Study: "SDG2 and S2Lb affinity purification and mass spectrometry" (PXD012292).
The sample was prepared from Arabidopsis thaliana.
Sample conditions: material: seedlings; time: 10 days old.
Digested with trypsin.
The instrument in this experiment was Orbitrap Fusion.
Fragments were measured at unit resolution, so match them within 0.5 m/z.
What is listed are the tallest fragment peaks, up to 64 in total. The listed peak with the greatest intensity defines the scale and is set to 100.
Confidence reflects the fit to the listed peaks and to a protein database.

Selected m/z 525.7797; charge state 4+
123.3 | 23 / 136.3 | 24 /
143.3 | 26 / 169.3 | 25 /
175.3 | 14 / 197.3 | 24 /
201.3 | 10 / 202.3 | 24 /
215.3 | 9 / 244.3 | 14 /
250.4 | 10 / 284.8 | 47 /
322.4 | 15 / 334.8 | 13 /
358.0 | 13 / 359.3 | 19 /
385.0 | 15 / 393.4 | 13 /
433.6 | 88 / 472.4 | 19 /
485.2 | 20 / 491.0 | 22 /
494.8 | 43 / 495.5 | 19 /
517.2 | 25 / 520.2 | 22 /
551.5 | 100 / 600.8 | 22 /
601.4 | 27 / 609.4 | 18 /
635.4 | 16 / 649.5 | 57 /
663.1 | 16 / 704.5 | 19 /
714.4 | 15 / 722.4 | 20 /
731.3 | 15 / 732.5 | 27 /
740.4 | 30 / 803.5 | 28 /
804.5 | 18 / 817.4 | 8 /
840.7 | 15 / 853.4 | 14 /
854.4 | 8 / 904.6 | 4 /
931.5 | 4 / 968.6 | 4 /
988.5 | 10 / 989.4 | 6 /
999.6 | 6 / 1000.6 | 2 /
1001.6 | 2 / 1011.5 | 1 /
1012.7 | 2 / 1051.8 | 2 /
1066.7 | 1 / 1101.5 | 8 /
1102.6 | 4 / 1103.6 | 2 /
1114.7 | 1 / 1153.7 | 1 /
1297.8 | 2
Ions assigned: 175.3 is y1; 322.4 is y2; 433.6 is y11^3; 494.8 is y8^2; 551.5 is y9^2; 600.8 is y10^2; 649.5 is y11^2; 663.1 is y18^3; 704.5 is a7; 714.4 is b7-H2O; 732.5 is b7; 803.5 is b8; 804.5 is b8 13C; 817.4 is y6; 840.7 is y15^2; 931.5 is y7; 988.5 is y8; 989.4 is y8 13C; 999.6 is b10; 1000.6 is b10 13C; 1101.5 is y9; 1102.6 is y9 13C; 1297.8 is y11
Peptide candidates:
1. LGIHPLTAPVLGNDHNEFR (prob. 0.99)
Modifications: none | Molecular formula: C94H146N28O27 | Calculated mass: 2099.0912 Da | Mass error: -0.7 ppm | Explained intensity: 47% | Backbone bonds with an ion: 11 of 18 | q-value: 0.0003 | Order not fixed by the main ion series: G2-H4, P5-T7, D14-E17